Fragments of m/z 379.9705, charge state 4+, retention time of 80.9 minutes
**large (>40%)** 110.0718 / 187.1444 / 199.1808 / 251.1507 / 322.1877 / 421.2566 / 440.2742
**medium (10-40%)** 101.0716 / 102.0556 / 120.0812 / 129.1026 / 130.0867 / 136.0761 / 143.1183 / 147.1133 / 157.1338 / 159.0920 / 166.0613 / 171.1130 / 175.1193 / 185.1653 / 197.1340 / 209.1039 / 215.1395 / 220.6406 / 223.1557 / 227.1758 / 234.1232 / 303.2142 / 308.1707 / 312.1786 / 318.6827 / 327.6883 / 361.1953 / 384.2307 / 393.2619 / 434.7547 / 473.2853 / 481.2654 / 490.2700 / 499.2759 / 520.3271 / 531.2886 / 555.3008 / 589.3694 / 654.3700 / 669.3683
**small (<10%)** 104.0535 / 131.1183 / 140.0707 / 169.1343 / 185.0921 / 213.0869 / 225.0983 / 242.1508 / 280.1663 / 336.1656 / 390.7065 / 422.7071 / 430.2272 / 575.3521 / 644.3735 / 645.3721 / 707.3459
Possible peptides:
* LHAVVETLVN[Deamidated]HRK (secure, 99%)
Chemical formula: C67H113N21O19; Calculated monoisotopic mass: 1515.8522 Da; Precursor error: +0.5 ppm; Share of listed intensity explained: 63%; Bond coverage: 11 of 12; Source protein: Sorting nexin-1 (SNX1, Q13596); Location: 326-338; Organism: Homo sapiens; Neutral mass: 1515.853 Da; Order taken from the database: L1-H2
Annotated peaks:
  322.1877 b3
  110.0718 imm(H)
  251.1507 b2
  440.2742 y3
  421.2566 b4
  187.1444 TL-CO internal
  102.0556 imm(E)
  129.1026 y1-H2O
  555.3008 y4
  490.2700 y8-H2O^2+
  654.3700 y5
  434.7547 y7^2+
  327.6883 y5^2+
  209.1039 HA internal
  143.1183 AV-CO internal
  384.2307 y6^2+
  147.1133 y1
  215.1395 TL internal
  220.6406 y3^2+
  520.3271 b5
  130.0867 y1-NH3
  393.2619 a4
  303.2142 y2
  499.2759 y8^2+
  171.1130 AV internal
  223.1557 a2
  308.1707 HAV internal

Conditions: This one is from Homo sapiens. The sample: material: cells; extract: HLA class I bound peptides (immunoprecipitation); fraction: SCX fraction 3. The fragments were produced by HCD.